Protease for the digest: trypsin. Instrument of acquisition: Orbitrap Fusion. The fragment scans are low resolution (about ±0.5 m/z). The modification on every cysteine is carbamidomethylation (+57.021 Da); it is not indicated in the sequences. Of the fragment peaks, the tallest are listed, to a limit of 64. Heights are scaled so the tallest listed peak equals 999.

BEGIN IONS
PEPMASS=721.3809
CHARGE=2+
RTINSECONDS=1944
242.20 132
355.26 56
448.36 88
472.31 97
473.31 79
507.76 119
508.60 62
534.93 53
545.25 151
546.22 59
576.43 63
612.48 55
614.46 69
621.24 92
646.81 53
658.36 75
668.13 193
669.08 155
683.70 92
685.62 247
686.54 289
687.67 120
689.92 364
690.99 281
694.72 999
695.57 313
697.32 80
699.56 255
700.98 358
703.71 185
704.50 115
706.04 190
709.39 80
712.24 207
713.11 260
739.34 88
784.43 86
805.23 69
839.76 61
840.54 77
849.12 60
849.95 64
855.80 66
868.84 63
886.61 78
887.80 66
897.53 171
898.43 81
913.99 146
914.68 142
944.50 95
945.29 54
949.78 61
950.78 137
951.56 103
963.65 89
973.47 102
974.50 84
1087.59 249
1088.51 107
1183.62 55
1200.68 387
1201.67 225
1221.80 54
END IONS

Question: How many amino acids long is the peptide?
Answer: 12 residues long.

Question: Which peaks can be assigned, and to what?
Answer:
b2: 242.20
b3: 355.26
y4: 448.36
y5: 576.43
b6-NH3: 686.54
b6-NH3 13C: 687.67
prec-H2O 2+: 712.24
y6: 739.34
y7: 886.61
y8: 973.47
y9: 1087.59
y9 13C: 1088.51
y10-NH3: 1183.62
y10: 1200.68
y10 13C: 1201.67

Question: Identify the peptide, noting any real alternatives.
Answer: LQINSFYQGMLK, probability 99%

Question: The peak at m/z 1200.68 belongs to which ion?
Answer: What appears at m/z 1200.68 is y10, namely the last 10 residues (INSFYQGMLK), charge 1+.

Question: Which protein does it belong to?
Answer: RNA polymerase factor sigma-54 (rpoN, A0AAC9QRD3), residues 290 to 301; it is shared, with other genes numbering 1.

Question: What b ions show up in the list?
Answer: b2 and b3.

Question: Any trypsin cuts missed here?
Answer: No missed sites.